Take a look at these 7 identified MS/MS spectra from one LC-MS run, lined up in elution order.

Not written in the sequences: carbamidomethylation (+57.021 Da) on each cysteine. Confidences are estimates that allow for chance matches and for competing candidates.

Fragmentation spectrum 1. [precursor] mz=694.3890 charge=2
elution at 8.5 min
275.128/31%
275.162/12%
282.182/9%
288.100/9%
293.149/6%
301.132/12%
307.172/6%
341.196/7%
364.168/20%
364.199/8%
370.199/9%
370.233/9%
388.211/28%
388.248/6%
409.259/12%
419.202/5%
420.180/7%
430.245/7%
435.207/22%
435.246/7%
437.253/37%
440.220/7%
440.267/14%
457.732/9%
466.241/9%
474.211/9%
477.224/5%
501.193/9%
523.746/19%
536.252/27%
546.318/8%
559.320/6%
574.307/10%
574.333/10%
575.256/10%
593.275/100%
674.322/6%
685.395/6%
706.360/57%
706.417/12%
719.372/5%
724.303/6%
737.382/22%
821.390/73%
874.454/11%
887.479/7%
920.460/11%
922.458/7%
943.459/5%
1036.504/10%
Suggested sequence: HHIIGQYVVGHK (good, 90%)
Modifications: none; Calculated monoisotopic mass: 1386.7521 Da; Stretches of unproven order: G5-V8, G10-K12
Peak labels: 275.128 = b2, 341.196 = y3, 370.199 = b3-H2O, 388.211 = b3, 440.267 = y4, 466.241 = b8-NH3++, 685.395 = prec-H2O++, 887.479 = y8

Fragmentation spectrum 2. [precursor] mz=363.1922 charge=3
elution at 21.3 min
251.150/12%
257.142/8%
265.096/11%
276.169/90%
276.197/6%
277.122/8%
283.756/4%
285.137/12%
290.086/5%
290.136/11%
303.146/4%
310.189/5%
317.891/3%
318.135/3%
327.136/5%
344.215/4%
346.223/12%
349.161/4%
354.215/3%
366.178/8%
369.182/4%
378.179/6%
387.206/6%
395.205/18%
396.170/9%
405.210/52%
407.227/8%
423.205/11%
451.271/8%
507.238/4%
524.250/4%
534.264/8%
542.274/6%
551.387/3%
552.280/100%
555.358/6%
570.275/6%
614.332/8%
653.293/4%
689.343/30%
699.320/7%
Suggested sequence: IGDLHFETR (firm, 99%)
Modifications: none; Calculated monoisotopic mass: 1086.5458 Da; Stretches of unproven order: I1-L4, T8-R9
Peak labels: 251.150 = LH internal, 257.142 = HF-CO internal, 276.169 = y2, 285.137 = HF internal, 366.178 = DLH internal, 387.206 = y3-H2O, 405.210 = y3, 534.264 = y4-H2O, 552.280 = y4, 689.343 = y5

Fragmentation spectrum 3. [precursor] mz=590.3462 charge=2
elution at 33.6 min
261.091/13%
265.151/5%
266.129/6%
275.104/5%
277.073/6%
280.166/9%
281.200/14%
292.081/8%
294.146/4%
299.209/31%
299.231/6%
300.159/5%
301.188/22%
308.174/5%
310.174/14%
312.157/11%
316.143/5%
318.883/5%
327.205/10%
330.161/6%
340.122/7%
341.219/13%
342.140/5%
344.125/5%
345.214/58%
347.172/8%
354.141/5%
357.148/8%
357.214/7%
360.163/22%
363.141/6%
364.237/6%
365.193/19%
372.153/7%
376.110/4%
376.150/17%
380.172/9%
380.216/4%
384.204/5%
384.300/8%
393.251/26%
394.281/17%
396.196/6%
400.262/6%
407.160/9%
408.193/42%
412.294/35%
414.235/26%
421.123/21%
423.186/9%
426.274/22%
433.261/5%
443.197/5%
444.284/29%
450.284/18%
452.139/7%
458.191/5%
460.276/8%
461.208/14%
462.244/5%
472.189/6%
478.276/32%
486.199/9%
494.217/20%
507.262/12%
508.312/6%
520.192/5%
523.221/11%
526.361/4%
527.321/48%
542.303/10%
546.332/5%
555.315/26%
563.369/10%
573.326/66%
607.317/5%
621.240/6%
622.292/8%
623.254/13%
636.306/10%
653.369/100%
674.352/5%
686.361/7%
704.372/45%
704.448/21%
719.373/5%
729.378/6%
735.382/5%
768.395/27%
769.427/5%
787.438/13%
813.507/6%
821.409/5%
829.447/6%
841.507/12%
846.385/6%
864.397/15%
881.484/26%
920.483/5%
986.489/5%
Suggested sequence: LGKIDPYFVK (good, 90%)
Modifications: none; Calculated monoisotopic mass: 1178.6699 Da; Stretches of unproven order: L1-K3, P6-Y7, F8-K10
Peak labels: 281.200 = b3-H2O, 299.209 = b3, 357.214 = KID internal, 376.150 = DPY internal, 384.300 = a4, 393.251 = y3, 394.281 = b4-H2O, 408.193 = PYF internal, 412.294 = b4, 414.235 = GKID internal, 507.262 = PYFV internal, 523.221 = DPYF internal, 527.321 = b5, 653.369 = y5, 768.395 = y6, 769.427 = b7-H2O, 787.438 = b7, 881.484 = y7

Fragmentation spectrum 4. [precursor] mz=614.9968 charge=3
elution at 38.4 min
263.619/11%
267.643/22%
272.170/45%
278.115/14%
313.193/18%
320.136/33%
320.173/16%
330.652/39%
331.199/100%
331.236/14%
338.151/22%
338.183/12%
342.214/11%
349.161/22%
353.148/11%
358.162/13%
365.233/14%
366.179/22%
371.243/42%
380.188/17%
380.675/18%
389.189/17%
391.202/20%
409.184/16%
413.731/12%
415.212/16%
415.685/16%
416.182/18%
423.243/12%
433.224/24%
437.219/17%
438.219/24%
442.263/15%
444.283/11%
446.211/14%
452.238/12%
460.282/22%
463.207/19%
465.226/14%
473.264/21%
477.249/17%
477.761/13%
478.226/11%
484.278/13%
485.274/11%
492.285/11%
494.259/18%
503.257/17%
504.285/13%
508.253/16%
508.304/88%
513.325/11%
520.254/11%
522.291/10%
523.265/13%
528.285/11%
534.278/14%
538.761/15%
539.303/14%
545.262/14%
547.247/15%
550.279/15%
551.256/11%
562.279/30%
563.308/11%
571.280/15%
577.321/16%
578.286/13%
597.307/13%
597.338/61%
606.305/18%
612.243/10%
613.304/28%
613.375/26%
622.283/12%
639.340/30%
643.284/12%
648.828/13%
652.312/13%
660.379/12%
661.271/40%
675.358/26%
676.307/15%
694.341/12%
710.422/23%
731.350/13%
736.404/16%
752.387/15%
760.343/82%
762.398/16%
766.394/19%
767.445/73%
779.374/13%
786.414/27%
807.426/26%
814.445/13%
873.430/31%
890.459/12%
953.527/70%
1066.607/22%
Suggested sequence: QSPGGHNVIWGLHEAIK (firm, 99%)
Modifications: none; Calculated monoisotopic mass: 1841.9537 Da; Stretches of unproven order: Q1-S2, P3-V8, A15-K17
Peak labels: 320.136 = HEA-H2O internal, 330.652 = b7-H2O++, 331.236 = y3, 338.151 = HEA internal, 349.161 = PGGH internal, 353.148 = b4-NH3, 380.188 = b8-H2O++, 380.675 = b8-NH3++, 389.189 = b8++, 409.184 = b5-H2O, 437.219 = b9-NH3++, 442.263 = y4-H2O, 460.282 = y4, 463.207 = PGGHN internal, 538.761 = b10++, 562.279 = PGGHNV internal, 597.338 = y5, 661.271 = b7-NH3, 710.422 = y6, 760.343 = b8-NH3, 767.445 = y7, 814.445 = y15++, 873.430 = b9-NH3, 890.459 = b9, 953.527 = y8, 1066.607 = y9

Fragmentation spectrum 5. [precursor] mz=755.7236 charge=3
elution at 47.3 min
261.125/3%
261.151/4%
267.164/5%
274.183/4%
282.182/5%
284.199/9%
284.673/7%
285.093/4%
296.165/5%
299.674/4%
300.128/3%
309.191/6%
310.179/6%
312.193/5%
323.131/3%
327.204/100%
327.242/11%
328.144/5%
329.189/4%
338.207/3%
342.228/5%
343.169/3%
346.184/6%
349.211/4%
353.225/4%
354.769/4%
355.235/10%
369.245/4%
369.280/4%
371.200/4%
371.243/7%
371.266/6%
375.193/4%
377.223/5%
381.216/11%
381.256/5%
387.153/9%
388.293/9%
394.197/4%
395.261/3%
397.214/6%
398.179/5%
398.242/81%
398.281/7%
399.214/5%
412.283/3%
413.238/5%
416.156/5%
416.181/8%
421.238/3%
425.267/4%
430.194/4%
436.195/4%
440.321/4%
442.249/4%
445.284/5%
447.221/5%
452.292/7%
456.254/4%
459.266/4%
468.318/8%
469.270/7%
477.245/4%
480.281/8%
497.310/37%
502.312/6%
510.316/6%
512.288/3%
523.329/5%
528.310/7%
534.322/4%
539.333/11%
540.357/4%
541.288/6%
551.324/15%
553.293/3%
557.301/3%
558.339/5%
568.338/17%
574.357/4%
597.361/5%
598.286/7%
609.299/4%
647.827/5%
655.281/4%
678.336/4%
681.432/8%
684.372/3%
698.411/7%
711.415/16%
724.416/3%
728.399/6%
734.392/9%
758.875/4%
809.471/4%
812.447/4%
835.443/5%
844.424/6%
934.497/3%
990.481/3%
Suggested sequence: NVLAVALETDYSYDHADKIK (good, 90%)
Modifications: none; Calculated monoisotopic mass: 2264.1325 Da; Stretches of unproven order: N1-L3, A6-L7, E8-D14, A16-D17, K18-K20
Peak labels: 284.199 = VLA internal, 309.191 = b3-H2O, 310.179 = b3-NH3, 327.204 = b3, 355.235 = LAVA internal, 371.266 = y3-NH3, 381.216 = b4-NH3, 388.293 = y3, 398.242 = b4, 413.238 = VALE internal, 416.156 = YDH internal, 480.281 = b5-NH3, 497.310 = b5, 551.324 = b6-NH3, 574.357 = y5, 681.432 = b7, 711.415 = y6

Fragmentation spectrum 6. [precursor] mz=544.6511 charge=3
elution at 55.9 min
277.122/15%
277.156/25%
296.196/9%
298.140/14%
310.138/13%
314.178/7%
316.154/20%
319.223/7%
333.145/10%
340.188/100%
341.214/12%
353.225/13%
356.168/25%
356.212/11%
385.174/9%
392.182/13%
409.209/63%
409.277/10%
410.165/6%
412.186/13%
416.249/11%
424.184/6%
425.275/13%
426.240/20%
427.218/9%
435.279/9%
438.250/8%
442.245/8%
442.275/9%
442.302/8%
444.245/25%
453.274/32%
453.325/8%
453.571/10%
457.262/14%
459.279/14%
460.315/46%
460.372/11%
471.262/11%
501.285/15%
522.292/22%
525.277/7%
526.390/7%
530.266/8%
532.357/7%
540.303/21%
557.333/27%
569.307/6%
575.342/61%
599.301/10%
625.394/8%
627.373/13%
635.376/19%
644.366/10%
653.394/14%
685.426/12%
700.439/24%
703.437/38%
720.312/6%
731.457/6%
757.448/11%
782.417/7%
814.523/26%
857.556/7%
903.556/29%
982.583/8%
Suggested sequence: EFPELLSIKDSLIK (good, 90%)
Modifications: none; Calculated monoisotopic mass: 1630.9182 Da; Stretches of unproven order: E1-F2, P3-L6, S7-I8, S11-K14
Peak labels: 277.122 = b2, 298.140 = DSL-H2O internal, 316.154 = DSL internal, 340.188 = PEL internal, 442.302 = y4-H2O, 444.245 = SIKD internal, 453.274 = PELL internal, 460.315 = y4, 540.303 = PELLS internal, 557.333 = y5-H2O, 575.342 = y5, 653.394 = PELLSI internal, 685.426 = y6-H2O, 703.437 = y6, 903.556 = y8

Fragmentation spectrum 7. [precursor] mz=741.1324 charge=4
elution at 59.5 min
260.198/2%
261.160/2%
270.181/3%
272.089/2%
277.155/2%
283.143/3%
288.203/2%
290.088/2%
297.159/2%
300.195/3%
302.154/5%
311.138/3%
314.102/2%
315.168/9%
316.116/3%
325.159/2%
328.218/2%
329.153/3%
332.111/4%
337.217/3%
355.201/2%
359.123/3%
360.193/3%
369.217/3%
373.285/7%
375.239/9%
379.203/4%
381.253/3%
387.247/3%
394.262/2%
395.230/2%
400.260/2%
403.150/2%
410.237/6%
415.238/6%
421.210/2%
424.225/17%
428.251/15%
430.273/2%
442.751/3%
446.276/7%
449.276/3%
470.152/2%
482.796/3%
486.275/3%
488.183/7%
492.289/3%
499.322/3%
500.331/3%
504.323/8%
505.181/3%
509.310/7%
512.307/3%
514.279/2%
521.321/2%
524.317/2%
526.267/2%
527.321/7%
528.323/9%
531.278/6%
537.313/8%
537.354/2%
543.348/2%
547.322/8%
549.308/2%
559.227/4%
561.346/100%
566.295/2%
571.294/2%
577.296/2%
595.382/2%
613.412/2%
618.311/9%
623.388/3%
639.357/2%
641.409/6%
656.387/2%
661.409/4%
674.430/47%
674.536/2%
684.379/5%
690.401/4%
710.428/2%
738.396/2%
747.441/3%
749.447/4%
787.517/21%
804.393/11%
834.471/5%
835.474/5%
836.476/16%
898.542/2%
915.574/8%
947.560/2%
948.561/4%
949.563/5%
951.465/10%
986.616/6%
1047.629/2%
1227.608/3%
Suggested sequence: LITDKHPWGYMQSSSDEAQLLGMLIK (good, 90%)
Modifications: none; Calculated monoisotopic mass: 2960.4776 Da; Stretches of unproven order: L1-E17, I25-K26
Peak labels: 260.198 = y2, 302.154 = LGM internal, 314.102 = SDE-H2O internal, 316.116 = DEA internal, 332.111 = SDE internal, 373.285 = y3, 394.262 = y7++, 403.150 = SDEA internal, 415.238 = LLGM internal, 504.323 = y4, 561.346 = y5, 674.430 = y6, 690.401 = b6-H2O, 787.517 = y7, 898.542 = y8-NH3, 915.574 = y8, 986.616 = y9

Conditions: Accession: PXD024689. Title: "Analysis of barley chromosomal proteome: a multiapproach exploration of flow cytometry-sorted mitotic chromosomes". The specimen is from Hordeum vulgare. Proteins were cut into peptides with trypsin. Instrument of acquisition: maXis.